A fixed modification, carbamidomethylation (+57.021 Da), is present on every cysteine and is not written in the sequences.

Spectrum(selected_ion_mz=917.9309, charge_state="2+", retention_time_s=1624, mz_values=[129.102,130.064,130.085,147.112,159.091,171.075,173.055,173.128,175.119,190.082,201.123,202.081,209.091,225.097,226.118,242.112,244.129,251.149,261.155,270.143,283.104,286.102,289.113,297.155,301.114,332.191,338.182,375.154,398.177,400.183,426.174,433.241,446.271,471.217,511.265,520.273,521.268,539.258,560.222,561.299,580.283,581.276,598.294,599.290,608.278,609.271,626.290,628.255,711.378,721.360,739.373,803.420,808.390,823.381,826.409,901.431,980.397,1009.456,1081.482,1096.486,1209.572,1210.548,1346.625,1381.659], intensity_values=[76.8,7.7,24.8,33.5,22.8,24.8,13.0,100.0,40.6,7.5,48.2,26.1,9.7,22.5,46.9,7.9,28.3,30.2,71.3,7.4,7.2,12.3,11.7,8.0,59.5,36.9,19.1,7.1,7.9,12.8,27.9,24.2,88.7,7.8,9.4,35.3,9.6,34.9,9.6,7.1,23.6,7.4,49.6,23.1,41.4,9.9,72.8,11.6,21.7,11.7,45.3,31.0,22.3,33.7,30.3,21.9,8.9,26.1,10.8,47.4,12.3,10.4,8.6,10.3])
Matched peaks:
- y1, 147.112
- y2, 261.155
- y3, 332.191
- y4, 433.241
- y5, 520.273
- y8, 823.381
- y9, 1009.456
- y10, 1096.486
- y11, 1209.572
- y12, 1346.625
- b2, 201.123
- b6, 626.290
- b7, 739.373
- b8, 826.409
- y1-18, 129.102
- y1-17, 130.085
- y2-17, 244.129
- b3-18, 270.143
- b5-18, 471.217
- b6-18, 608.278
- b6-17, 609.271
- b7-18, 721.360
- b8-18, 808.390
- a2, 173.128
- a6, 598.294
- a7, 711.378
- int SN, 202.081
- int SH, 225.097
- int HL, 251.149
- int SNS, 289.113
- int SHL, 338.182
- int DSTA, 375.154
- int SNSH, 426.174
- imm. W, 159.091
Rank 1: SISNSHLSWSTDSTANK
P(correct): 99%
Next best: none found
Protein match: Filaggrin-2 (FLG2, Q5D862); Taxon: Homo sapiens; Precursor neutral mass: 1833.847 Da; Residues whose order the peaks leave open: S1-I2, S3-S5, S10-D12

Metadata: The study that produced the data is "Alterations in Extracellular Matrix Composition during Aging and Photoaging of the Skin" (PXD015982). The sample comes from Homo sapiens. Recorded for this sample: material: skin, hip. Digestion: trypsin. Instrument for these spectra: LTQ Orbitrap Velos.